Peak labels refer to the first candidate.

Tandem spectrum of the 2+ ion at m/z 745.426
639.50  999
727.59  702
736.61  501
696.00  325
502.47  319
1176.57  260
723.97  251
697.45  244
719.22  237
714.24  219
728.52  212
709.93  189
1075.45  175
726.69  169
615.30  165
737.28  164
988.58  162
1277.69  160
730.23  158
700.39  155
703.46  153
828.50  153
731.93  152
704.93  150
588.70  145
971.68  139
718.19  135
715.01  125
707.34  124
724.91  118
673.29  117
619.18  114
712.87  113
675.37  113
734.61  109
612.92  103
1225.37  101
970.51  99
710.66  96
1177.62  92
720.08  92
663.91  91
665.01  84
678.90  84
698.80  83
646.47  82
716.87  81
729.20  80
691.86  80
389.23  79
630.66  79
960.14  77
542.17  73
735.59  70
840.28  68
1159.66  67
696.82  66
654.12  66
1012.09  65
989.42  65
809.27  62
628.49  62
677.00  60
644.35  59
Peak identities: 389.23 [y3 +NKK], 615.30 [y5 +LL], 828.50 [y7 +NV], 1075.45 [y9 +SC[Carbamidomethyl]], 1176.57 [y10 +T], 1277.69 [y11 +T], 639.50 [y11++], 696.00 [y12++ +L], 697.45 [y6-NH3], 1159.66 [y10-NH3], 644.35 [b6-H2O], 970.51 [b9-H2O], 502.47 [y4 or b5], 988.58 [y8 or b9], 736.61 [parent-H2O++], 1177.62 [y10 isotope]
Proposed sequence: VLTTSC[Carbamidomethyl]NVLLNKK - high, 99%
Formula: C64H116N18O20S
Intensity explained: 39%
Bonds covered: 7 of 12
Measured neutral mass: 1488.837 Da
Stretches of unproven order: S5-C6, N7-V8, N11-K13

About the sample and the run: Biological source: Eubacterium limosum. Proteins were subjected to digestion with trypsin. Instrument = Orbitrap Fusion. Low-resolution MS/MS; allow 0.5 m/z on fragment masses.